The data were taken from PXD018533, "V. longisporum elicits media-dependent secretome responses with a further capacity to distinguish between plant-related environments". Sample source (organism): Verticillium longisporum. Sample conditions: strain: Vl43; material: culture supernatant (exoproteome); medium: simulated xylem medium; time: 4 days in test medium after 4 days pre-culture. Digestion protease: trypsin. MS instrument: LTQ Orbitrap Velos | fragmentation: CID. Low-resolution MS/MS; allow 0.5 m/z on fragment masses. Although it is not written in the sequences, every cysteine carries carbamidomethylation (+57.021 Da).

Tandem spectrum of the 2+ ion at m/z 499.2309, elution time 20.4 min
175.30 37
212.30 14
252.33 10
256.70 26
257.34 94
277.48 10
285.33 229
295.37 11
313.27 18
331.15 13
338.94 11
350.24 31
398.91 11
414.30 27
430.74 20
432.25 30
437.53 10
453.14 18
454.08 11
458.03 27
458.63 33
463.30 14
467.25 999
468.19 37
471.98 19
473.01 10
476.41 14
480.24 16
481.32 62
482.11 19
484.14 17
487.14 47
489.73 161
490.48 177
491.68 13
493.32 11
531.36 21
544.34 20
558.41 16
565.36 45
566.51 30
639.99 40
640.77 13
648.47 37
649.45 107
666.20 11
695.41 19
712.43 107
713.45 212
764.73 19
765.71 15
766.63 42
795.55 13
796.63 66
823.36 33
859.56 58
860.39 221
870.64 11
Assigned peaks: y1 175.30 | a2 257.34 | b2 285.33 | b3-H2O 414.30 | b3 432.25 | y3 467.25 | y3 M+1 468.19 | parent-H2O(2+) 490.48 | b4 531.36 | y5 713.45 | b6 823.36 | y6 860.39
Interpretation: HFM[+15.9949]VYQ[+0.9840]R - 95%
Modified residues: oxidation on M3 and deamidation on Q6; Formula: C45H64N12O12S; Error: -1.5 ppm; Share of listed intensity explained: 61%; Protein: Glucose-methanol-choline oxidoreductase N-terminal domain-containing protein (BN1708_009654, A0A0G4KJM9); Protein positions: 142-148; Species: Verticillium longisporum